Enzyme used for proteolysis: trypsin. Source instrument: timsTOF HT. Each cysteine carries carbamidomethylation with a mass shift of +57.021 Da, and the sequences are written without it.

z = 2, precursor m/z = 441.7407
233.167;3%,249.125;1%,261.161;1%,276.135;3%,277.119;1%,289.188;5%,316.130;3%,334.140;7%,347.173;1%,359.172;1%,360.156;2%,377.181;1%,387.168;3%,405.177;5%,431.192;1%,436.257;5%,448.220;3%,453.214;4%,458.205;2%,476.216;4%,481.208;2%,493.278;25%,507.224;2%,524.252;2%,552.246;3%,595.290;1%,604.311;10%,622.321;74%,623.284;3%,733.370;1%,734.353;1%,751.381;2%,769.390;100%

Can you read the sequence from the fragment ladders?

The precursor has m/z 441.7407 and charge 2+, which gives a neutral mass of 881.467 Da.

y series, reading in from the C-terminus, initial value water plus a proton (19.018):
y? 289.188: +270.170 = a stretch of undetermined residues
y? 436.257: +147.069 = F
y? 493.278: +57.021 = G
y? 622.321: +129.043 = E
y? 769.390: +147.069 = F
The whole peptide (MH+) lies 113.08 above the last y ion, matching L/I

Partial sequence: LFEGF(270.170 Da). L is written for L/I.

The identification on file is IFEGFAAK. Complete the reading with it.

270.170 = AAK (calculated 270.169)
The whole peptide comes to 881.465 Da, against 881.467 measured.

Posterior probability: 99%
Peak labels: a2 233.167 | int(FE-CO) 249.125 | b2 261.161 | int(GFA) 276.135 | int(FE) 277.119 | y3 289.188 | int(FEG-H2O) 316.130 | int(FEG) 334.140 | int(GFAA) 347.173 | int(EGFA) 405.177 | y4 436.257 | int(FEGF) 481.208 | y5 493.278 | y6-H2O 604.311 | y6 622.321 | y7-H2O 751.381 | y7 769.390